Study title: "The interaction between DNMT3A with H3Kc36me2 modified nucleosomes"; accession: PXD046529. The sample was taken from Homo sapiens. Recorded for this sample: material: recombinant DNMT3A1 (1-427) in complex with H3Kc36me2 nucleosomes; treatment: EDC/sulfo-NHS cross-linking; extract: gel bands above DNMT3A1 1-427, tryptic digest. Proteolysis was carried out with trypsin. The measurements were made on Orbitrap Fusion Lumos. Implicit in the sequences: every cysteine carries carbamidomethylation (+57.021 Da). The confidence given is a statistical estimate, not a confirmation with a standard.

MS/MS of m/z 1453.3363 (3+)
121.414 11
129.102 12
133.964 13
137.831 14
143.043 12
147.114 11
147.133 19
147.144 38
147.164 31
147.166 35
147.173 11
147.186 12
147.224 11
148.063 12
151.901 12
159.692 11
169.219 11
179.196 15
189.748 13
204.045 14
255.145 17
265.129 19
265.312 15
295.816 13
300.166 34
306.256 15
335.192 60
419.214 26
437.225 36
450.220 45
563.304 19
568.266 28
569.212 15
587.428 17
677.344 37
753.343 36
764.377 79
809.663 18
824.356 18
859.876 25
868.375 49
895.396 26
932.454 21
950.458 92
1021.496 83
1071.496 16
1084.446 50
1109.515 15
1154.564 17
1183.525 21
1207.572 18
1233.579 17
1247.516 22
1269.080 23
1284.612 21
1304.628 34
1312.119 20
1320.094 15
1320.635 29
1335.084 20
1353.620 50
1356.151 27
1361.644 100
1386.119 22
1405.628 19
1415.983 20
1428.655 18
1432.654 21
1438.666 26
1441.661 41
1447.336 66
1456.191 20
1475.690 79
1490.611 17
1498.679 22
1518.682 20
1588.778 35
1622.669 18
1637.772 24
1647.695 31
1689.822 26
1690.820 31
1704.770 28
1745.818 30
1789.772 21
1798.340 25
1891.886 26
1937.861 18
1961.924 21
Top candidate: unidentified
Measured neutral mass: 4356.987 Da